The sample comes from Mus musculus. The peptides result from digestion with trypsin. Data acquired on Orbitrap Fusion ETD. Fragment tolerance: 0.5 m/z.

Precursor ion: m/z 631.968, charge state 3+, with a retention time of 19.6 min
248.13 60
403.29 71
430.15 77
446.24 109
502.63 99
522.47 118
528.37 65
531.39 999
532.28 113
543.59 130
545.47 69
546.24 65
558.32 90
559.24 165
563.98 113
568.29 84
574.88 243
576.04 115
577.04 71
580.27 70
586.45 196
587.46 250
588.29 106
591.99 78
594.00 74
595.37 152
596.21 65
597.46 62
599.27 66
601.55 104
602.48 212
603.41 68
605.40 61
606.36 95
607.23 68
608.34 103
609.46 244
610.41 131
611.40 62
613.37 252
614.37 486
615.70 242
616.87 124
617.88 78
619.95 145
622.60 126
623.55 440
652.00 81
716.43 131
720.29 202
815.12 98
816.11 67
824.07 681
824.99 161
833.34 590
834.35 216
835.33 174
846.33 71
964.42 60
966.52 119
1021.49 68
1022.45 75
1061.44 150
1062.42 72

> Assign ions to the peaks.
y2 = 248.13; y9 = 964.42; y10 = 1061.44; y10 2+ = 531.39; y12 2+ = 652.00; b7 = 833.34; y5-NH3 = 559.24; y13 2+ or b13 2+ = 716.43; y7 or b6 = 720.29; y15 2+ or b15 2+ = 824.07; b7 13C = 834.35; y10 13C = 1062.42

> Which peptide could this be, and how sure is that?
SC[Carbamidomethyl]SQEKIPEDGSLNTTK
How sure: confident

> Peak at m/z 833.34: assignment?
The annotation at m/z 833.34 is b7, which stands for the first 7 residues (SCSQEKI), charge 1+.

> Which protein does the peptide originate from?
TGF-beta receptor type-2 (Tgfbr2, Q62312), residues 551 to 567.